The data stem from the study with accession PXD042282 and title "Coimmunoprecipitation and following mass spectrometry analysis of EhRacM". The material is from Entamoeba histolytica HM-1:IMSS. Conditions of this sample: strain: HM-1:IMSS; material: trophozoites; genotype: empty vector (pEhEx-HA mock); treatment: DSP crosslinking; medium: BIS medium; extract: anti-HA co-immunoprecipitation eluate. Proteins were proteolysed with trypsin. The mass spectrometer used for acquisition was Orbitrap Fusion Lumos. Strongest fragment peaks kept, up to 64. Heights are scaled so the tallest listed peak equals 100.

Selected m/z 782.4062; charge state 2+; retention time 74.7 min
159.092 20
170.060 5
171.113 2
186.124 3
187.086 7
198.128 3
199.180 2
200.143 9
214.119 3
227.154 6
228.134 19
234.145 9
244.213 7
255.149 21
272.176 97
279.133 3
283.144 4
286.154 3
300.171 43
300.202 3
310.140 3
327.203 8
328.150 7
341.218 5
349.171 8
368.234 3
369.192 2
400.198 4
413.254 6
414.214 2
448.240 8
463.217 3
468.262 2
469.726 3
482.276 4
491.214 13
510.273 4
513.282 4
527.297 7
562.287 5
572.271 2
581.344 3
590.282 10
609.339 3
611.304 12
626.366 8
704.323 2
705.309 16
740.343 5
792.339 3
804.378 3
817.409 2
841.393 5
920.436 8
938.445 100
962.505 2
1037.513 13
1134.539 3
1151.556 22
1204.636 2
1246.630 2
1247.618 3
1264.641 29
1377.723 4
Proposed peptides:
1. WIINVPTEYVDSK: 0.99
PTMs: none | Theoretical neutral mass: 1562.7981 Da | Matched intensity: 81% | Cleavages seen: 11 of 12 | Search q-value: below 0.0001 | Protein: ethanolamine kinase (EHI_152340, C4LSS1) | Position in protein: 201-213 | Protein's organism: Entamoeba histolytica | Observed mass: 1562.798 Da
Peak annotations:
159.092 20 imm W
170.060 5 none
171.113 2 none
186.124 3 internal-NV-28
187.086 7 none
198.128 3 none
199.180 2 none
200.143 9 none
214.119 3 internal-NV
227.154 6 none
228.134 19 internal-IN
234.145 9 y2
244.213 7 none
255.149 21 none
272.176 97 a2
279.133 3 none
283.144 4 none
286.154 3 none
300.171 43 b2
300.202 3 none
310.140 3 internal-PTE-18
327.203 8 internal-INV
328.150 7 internal-PTE
341.218 5 internal-IIN
349.171 8 y3
368.234 3 none
369.192 2 none
400.198 4 none
413.254 6 b3
414.214 2 none
448.240 8 y4
463.217 3 none
468.262 2 none
469.726 3 y8^2
482.276 4 none
491.214 13 internal-PTEY
510.273 4 b4-17
513.282 4 none
527.297 7 b4
562.287 5 none
572.271 2 none
581.344 3 none
590.282 10 internal-PTEYV
609.339 3 b5-17
611.304 12 y5
626.366 8 b5
704.323 2 none
705.309 16 internal-PTEYVD
740.343 5 y6
792.339 3 none
804.378 3 none
817.409 2 none
841.393 5 y7
920.436 8 y8-18
938.445 100 y8
962.505 2 none
1037.513 13 y9
1134.539 3 y10-17
1151.556 22 y10
1204.636 2 none
1246.630 2 y11-18
1247.618 3 y11-17
1264.641 29 y11
1377.723 4 y12